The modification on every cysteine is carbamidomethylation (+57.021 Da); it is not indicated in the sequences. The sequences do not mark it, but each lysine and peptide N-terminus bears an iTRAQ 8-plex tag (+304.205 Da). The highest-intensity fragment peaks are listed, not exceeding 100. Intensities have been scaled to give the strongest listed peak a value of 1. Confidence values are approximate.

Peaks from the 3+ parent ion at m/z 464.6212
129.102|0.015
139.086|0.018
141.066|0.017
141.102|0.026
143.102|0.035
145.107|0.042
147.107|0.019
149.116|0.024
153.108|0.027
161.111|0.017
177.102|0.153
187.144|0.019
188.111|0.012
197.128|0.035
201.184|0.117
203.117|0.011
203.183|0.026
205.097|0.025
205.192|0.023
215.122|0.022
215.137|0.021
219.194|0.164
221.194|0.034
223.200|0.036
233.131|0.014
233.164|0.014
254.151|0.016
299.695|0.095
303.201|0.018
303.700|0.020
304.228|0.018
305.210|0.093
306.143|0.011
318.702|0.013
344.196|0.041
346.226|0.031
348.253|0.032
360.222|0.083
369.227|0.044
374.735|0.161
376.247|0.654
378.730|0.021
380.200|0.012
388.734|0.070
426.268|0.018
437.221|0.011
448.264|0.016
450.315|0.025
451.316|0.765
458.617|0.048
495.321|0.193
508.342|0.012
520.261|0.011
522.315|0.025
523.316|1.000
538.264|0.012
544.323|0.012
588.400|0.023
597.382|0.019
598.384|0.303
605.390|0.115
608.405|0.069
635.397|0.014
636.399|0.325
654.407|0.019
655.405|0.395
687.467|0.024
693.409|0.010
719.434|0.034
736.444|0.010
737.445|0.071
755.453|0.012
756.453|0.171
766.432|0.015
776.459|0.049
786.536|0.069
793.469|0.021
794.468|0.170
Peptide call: AFLTGFK, high, 99%
Elemental formula: C53[13C]14H106N14[15N]2O15 | Calculated monoisotopic mass: 1390.8434 Da | Precursor error: -1.2 ppm | Intensity explained: 74% | Cleavages seen: 6 of 6 | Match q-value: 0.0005 | Neutral mass: 1390.842 Da | Order not shown by the fragments: none
Annotated peaks:
451.316  y1
598.384  y2
299.695  y2^2+
655.405  y3
756.453  y4
378.730  y4^2+
376.247  b1
523.316  b2
636.399  b3
737.445  b4
794.468  b5
426.268  y5-H2O^2+
719.434  b4-H2O
776.459  b5-H2O
348.253  a1
495.321  a2
608.405  a3
458.617  precursor-H2O^3+
177.102  internal GF-CO
187.144  internal LT-CO
197.128  internal LT-H2O
205.097  internal GF
215.137  internal LT
306.143  internal TGF
305.210  tag ion

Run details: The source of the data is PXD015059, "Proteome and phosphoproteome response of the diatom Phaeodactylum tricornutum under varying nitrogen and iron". The origin of the sample is Phaeodactylum tricornutum. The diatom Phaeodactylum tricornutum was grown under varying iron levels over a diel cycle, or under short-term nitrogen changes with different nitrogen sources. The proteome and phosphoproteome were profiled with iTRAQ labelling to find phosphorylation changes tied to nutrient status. Sample details: material: cells. The proteins underwent trypsin digestion. MS instrument: LTQ Orbitrap Velos.